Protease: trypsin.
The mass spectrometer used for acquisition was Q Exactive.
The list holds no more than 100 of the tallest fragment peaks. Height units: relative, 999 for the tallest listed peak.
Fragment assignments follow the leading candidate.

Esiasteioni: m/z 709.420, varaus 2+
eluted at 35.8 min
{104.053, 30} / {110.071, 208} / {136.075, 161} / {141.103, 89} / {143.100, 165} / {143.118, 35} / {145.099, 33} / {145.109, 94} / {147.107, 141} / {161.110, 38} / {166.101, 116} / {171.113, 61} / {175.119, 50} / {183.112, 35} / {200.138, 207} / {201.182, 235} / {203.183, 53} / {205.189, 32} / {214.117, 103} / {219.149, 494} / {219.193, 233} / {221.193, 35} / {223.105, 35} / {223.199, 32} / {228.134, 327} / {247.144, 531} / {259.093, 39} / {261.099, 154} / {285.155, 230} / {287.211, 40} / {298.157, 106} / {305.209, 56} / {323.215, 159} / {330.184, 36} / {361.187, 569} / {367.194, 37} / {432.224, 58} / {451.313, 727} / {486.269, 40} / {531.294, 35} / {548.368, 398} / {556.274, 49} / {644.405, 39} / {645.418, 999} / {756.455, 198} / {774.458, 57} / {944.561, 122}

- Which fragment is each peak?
  451.313 is y1, 548.368 is y2, 645.418 is y3, 774.458 is y4, 944.561 is y6, 247.144 is b2, 361.187 is b3, 531.294 is b5, 756.455 is y4-H2O, 219.149 is a2, 143.118 is int(LG-CO), 171.113 is int(LG), 200.138 is int(NL-CO), 214.117 is int(VN), 228.134 is int(NL), 285.155 is int(NLG), 305.209 is cleaved tag

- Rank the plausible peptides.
  * FVNLGIEPPK[+304.2054] (0.99)

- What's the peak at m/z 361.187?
  mz=361.187; ion=b3; description=the first 3 residues (FVN), charge 1+

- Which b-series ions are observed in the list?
  b2, b3 and b5.